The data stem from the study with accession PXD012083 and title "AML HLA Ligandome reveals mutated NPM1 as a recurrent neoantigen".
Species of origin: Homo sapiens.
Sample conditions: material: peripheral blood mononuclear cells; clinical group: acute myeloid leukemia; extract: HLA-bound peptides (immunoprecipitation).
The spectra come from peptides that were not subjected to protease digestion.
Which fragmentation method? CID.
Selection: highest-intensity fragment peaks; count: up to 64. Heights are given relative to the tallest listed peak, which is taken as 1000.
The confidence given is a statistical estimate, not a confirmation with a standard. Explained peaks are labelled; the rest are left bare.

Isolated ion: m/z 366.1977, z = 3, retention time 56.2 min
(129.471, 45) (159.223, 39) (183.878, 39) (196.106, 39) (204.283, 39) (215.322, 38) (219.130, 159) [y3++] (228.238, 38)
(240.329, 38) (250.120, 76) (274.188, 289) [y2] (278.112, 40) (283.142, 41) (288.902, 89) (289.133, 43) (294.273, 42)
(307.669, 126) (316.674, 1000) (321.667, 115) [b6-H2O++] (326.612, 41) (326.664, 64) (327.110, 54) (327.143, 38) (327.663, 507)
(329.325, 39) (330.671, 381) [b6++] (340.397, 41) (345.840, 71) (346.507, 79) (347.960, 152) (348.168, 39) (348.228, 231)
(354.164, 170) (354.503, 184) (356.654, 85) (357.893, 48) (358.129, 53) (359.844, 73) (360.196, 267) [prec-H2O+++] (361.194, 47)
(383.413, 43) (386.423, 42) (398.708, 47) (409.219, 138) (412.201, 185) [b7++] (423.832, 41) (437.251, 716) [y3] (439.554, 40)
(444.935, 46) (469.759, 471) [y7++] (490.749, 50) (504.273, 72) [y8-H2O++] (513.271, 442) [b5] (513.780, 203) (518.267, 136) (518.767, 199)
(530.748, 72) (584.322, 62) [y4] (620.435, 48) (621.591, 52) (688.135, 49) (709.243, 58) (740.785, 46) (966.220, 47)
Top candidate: ASKEPFYVR
Chance of being right: 0.85
Formula: C51H77N13O14 | Explained intensity: 38% | Bonds covered: 4 of 8 | Protein: Unconventional myosin-Ig (MYO1G, B0I1T2)